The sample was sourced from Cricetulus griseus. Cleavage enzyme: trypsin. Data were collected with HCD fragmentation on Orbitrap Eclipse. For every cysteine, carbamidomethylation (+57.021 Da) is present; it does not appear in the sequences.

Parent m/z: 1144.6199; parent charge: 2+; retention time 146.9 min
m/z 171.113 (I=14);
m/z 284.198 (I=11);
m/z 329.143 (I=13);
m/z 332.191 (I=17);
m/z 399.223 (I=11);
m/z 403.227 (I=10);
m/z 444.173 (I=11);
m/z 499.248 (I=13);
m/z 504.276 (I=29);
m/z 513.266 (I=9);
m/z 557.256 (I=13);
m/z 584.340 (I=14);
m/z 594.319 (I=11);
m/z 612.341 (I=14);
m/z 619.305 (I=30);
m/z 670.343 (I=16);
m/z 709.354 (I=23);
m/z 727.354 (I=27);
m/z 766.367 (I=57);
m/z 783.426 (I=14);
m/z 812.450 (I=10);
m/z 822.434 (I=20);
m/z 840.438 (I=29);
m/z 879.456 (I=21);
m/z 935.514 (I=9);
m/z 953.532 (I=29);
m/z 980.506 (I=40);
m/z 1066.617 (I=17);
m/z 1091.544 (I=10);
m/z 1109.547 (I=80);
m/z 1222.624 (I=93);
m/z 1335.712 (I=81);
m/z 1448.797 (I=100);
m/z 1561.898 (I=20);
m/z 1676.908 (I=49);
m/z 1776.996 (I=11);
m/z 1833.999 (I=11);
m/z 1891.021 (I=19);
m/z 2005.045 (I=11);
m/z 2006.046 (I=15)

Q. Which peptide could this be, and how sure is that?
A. GLLDGGVDILLIETIFDTANAK [high, 99%]

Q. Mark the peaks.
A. 171.113 (b2); 284.198 (b3); 329.143 (internal-DGGV); 332.191 (y3); 399.223 (b4); 403.227 (y4); 504.276 (y5); 513.266 (b6); 584.340 (a7); 594.319 (b7-H2O); 612.341 (b7); 619.305 (y6); 709.354 (b8-H2O); 727.354 (b8); 766.367 (y7); 812.450 (a9); 822.434 (b9-H2O); 840.438 (b9); 879.456 (y8); 935.514 (b10-H2O); 953.532 (b10); 980.506 (y9); 1066.617 (b11); 1091.544 (y10-H2O); 1109.547 (y10); 1222.624 (y11); 1335.712 (y12); 1448.797 (y13); 1561.898 (y14); 1676.908 (y15); 2005.045 (y19); 2006.046 (y19 iso1)

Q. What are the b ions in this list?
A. b2, b3, b4, b6, b7, b8, b9, b10 and b11.